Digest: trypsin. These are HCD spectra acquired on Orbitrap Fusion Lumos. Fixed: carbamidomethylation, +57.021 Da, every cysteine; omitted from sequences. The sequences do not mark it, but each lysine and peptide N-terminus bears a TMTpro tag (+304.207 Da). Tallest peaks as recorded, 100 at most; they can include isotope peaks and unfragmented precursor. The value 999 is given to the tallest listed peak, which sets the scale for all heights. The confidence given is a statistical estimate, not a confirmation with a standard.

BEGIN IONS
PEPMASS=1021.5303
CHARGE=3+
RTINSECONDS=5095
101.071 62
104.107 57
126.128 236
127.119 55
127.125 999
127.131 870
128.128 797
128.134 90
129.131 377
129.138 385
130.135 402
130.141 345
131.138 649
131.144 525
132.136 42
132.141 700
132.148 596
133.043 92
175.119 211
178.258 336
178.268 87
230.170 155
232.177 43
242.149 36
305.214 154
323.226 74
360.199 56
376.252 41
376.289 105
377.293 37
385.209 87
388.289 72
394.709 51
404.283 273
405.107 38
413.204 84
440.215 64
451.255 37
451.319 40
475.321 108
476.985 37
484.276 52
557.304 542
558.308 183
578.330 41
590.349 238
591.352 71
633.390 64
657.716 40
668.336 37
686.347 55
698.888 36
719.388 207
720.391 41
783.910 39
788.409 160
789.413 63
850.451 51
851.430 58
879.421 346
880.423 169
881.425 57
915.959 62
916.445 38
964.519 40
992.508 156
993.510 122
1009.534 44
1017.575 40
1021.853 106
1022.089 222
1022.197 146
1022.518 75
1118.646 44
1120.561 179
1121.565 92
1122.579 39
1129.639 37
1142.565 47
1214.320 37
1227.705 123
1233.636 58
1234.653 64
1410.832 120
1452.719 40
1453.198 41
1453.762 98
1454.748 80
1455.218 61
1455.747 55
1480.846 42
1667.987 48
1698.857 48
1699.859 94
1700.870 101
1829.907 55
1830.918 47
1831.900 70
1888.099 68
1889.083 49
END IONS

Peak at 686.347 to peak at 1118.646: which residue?
The gap equals 432.299 and corresponds to lysine (K) with a TMTpro tag, which has a residue mass of 432.302.

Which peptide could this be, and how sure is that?
  VADECIQIMGGMGFMKEPGVER [very likely]

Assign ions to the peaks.
y1 (175.119), y5 (557.304), y6 (686.347), y7 (1118.646), y9++ (698.888), y10 (1453.762), y13 (1698.857), y14 (1829.907), b1 (404.283), b2 (475.321), b3 (590.349), b4 (719.388), b5 (879.421), b6 (992.508), b7 (1120.561), b8 (1233.636), y6-H2O (668.336), y11-H2O++ (783.910), a1 (376.289), a5 (851.430), int. IQ (242.149), int. DEC (405.107), immonium Q (101.071), immonium C(cam) (133.043), tag ion (305.214), reporter (126.128), reporter (127.119), reporter (127.125), reporter (127.131), reporter (128.128), reporter (128.134), reporter (129.131), reporter (129.138), reporter (130.135), reporter (130.141), reporter (131.138), reporter (131.144), reporter (132.136), reporter (132.141), reporter (132.148), a1 M+1 (377.293), y5 M+1 (558.308), b3 M+1 (591.352), b4 M+1 (720.391), b5 M+1 (880.423), b5 M+2 (881.425), b6 M+1 (993.510), b7 M+1 (1121.565), y13 M+1 (1699.859), y13 M+2 (1700.870), y14 M+1 (1830.918)

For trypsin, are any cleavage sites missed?
1 found, after K16.

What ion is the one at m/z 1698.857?
Peak at m/z 1698.857, assigned y13: the last 13 residues (GGMGFMKEPGVER), charge 1+.

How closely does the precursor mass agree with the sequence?
The computed m/z is 1021.5191; the error is therefore +11.0 ppm.

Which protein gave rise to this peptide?
Very long-chain specific acyl-CoA dehydrogenase, mitochondrial (Acadvl, P50544), residues 430 to 451.